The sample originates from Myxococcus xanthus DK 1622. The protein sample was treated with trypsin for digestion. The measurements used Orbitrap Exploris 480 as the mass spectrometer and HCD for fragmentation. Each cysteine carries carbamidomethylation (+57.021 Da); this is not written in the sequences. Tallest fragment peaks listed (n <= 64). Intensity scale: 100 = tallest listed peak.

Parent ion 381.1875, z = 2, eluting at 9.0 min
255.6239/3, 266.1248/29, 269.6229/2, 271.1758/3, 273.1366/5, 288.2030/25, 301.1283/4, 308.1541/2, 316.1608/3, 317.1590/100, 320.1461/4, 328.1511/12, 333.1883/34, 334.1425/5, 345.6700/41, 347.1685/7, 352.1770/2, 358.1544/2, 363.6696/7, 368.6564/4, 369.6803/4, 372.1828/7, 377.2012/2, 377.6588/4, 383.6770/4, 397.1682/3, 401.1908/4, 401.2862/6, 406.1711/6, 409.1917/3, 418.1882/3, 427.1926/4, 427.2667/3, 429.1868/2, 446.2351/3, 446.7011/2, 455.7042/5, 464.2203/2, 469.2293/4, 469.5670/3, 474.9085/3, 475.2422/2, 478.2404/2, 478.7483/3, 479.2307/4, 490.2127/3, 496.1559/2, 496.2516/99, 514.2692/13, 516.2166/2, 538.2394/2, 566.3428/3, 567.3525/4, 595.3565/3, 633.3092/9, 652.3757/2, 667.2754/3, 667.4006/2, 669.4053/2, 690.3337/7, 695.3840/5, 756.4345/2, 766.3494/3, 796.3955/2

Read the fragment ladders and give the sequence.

The neutral mass of the precursor (m/z 381.1875, 2+) is 760.360 Da.

y ladder, starting at 19.018 for water plus a proton, read from the C-terminus:
y? 333.1883: +314.1705 = tentatively K + W, order unknown
y? 496.2516: +163.0633 = Y
y? 633.3092: +137.0576 = H
y? 690.3337: +57.0245 = G
Subtracting the last y ion from MH+: 71.03 = A

b series from the N-terminal end, starting value H+ (1.007):
b? 266.1248: +265.1175 = tentatively H + Q, order unknown
b? 429.1868: +163.0620 = Y
b? 516.2166: +87.0298 = S
Subtract the last b ion from the whole peptide (MH+, less water): 227.14 = tentatively A + R, or L/I + N, or Q + V, order unknown

Combined: AGHYS[227.14]. These steps give only the mass of each gap.

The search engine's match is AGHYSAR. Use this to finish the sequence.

The gap of 227.14 is AR, calculated 227.138.
Whole peptide: calculated 760.362 Da, measured 760.360.

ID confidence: confident, 98%
Peak assignments:
333.19	y3
496.25	y4
633.31	y5
317.16	y5^2
690.33	y6
345.67	y6^2
266.12	b3
429.19	b4
516.22	b5
316.16	y3-NH3
478.24	y4-H2O
308.15	y5-H2O^2
401.19	a4
372.18	p-H2O^2
273.14	HY-CO internal
301.13	HY internal